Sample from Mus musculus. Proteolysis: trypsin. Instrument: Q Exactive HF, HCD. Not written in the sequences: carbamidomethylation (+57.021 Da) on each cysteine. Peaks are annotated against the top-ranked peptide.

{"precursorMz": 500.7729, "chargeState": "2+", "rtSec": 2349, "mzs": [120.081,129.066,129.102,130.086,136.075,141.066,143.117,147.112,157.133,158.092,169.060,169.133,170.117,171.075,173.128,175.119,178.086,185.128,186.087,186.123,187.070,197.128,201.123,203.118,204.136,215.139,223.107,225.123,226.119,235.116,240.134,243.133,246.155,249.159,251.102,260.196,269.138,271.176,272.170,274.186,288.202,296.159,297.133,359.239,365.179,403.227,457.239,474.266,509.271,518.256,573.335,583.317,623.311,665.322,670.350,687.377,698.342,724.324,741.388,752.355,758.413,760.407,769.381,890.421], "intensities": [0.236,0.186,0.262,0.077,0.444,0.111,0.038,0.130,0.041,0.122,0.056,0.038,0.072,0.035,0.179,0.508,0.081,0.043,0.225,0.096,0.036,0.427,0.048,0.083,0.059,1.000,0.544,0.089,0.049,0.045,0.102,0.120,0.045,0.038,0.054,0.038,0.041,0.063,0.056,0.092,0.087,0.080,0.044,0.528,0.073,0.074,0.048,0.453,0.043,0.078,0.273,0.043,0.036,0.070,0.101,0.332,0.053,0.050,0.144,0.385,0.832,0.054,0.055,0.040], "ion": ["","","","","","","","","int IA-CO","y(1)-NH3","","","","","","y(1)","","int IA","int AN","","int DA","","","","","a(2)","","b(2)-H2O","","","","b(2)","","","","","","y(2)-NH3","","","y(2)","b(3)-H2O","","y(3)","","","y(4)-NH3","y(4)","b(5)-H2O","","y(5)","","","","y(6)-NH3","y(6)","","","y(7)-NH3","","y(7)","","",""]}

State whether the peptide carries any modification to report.
Modifications to report: none.

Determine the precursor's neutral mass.
999.531 Da, which is the difference m/z − 1.00728 multiplied by 2.

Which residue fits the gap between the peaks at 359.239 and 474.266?
The residue mass of aspartate (D) is 115.027, which matches the gap of 115.027.

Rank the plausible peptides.
EIANVDALR
Estimated confidence: very strong, 99%
Also possible: -
Likely interfering peptide: SYSFDEVR (2+), giving b(2) 251.102, y(2) 274.186, y(3) 403.227, y(4) 518.256, y(5) 665.322, y(6) 752.355